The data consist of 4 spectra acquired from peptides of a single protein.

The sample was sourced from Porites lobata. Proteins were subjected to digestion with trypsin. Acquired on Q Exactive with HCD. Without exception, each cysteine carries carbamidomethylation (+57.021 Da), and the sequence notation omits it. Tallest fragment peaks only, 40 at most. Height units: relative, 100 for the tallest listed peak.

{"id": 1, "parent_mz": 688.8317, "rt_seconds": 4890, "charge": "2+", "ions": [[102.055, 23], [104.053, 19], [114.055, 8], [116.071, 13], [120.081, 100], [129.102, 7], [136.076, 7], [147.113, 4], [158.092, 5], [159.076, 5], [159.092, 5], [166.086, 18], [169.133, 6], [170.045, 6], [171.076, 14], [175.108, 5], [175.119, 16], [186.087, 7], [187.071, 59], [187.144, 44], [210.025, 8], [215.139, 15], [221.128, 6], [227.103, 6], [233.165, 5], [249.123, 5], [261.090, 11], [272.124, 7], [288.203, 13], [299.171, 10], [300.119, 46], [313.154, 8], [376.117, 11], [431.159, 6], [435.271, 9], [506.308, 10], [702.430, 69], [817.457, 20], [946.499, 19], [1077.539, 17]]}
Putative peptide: [+42.0106]-AGEMEDPVAFLR
Confidence: almost certain
Fragment matches: 102.055 (imm. E), 104.053 (imm. M), 114.055 (b1), 120.081 (imm. F), 158.092 (y1-NH3), 159.076 (int. GE-CO), 171.076 (b2), 175.119 (y1), 187.071 (int. GE), 261.090 (int. EM), 272.124 (a3), 288.203 (y2), 300.119 (b3), 376.117 (int. MED), 431.159 (b4), 435.271 (y3), 506.308 (y4), 702.430 (y6), 817.457 (y7), 946.499 (y8), 1077.539 (y9)

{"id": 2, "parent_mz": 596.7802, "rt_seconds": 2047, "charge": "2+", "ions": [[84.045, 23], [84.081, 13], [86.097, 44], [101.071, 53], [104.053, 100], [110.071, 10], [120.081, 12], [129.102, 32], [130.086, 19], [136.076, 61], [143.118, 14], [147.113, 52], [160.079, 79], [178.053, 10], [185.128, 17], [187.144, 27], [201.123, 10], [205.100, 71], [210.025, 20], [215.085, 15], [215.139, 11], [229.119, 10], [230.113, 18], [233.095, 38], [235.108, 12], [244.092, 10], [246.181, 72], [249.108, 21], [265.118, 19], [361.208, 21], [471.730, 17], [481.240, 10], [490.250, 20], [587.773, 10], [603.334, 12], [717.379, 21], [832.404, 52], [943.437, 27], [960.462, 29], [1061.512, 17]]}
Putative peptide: MTQDNLEDVK
Confidence: almost certain
Fragment matches: 84.045 (imm. E-H2O), 84.081 (imm. K-NH3), 86.097 (imm. L/I), 101.071 (imm. Q), 104.053 (imm. M), 129.102 (y1-H2O), 130.086 (y1-NH3), 147.113 (y1), 205.100 (a2), 215.085 (b2-H2O), 230.113 (int. TQ), 233.095 (b2), 244.092 (int. QD), 246.181 (y2), 361.208 (y3), 471.730 (y8-H2O 2+), 490.250 (y4), 587.773 (parent-H2O 2+), 603.334 (y5), 717.379 (y6), 832.404 (y7), 943.437 (y8-NH3), 960.462 (y8), 1061.512 (y9)

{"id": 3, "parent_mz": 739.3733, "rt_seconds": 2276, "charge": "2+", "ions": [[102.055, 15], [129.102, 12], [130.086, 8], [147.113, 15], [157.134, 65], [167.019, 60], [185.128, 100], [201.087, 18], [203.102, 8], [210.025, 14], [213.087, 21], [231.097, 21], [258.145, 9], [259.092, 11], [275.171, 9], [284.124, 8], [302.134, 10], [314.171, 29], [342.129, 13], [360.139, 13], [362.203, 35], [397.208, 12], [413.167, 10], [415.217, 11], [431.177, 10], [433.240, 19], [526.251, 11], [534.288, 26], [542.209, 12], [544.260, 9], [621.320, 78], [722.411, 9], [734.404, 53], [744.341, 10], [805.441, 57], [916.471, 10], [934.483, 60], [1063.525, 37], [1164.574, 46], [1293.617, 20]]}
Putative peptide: LAETEEALSTASQK
Confidence: almost certain
Fragment matches: 102.055 (imm. E), 129.102 (y1-H2O), 130.086 (y1-NH3), 147.113 (y1), 157.134 (a2), 185.128 (b2), 201.087 (int. AE), 203.102 (int. ET-CO), 213.087 (int. ET-H2O), 231.097 (int. ET), 258.145 (y2-NH3), 259.092 (int. EE), 275.171 (y2), 284.124 (int. AET-H2O), 302.134 (int. AET), 314.171 (b3), 342.129 (int. ETE-H2O), 360.139 (int. ETE), 362.203 (y3), 397.208 (b4-H2O), 415.217 (b4), 431.177 (int. AETE), 433.240 (y4), 526.251 (b5-H2O), 534.288 (y5), 544.260 (b5), 621.320 (y6), 734.404 (y7), 744.341 (b7), 805.441 (y8), 916.471 (y9-H2O), 934.483 (y9), 1063.525 (y10), 1164.574 (y11), 1293.617 (y12)

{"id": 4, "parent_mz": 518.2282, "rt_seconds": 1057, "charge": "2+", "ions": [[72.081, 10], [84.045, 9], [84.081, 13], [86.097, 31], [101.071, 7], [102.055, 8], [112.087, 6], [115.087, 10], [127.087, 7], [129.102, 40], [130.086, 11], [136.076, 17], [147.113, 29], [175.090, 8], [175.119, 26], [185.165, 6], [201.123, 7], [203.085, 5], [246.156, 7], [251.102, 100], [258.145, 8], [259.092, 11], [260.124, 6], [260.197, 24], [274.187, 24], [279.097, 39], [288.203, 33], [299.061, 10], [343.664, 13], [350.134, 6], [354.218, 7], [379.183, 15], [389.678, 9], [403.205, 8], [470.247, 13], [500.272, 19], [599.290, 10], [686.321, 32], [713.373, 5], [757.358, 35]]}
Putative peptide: DYASESHAR
Confidence: almost certain
Fragment matches: 84.045 (imm. E-H2O), 102.055 (imm. E), 112.087 (imm. R-NH3), 136.076 (imm. Y), 175.119 (y1), 246.156 (y2), 251.102 (a2), 279.097 (b2), 343.664 (y6 2+), 350.134 (b3), 379.183 (y7 2+), 470.247 (y4), 599.290 (y5), 686.321 (y6), 757.358 (y7)

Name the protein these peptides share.
Myosin heavy chain (PLOB_00043464, A0ABN8PK59).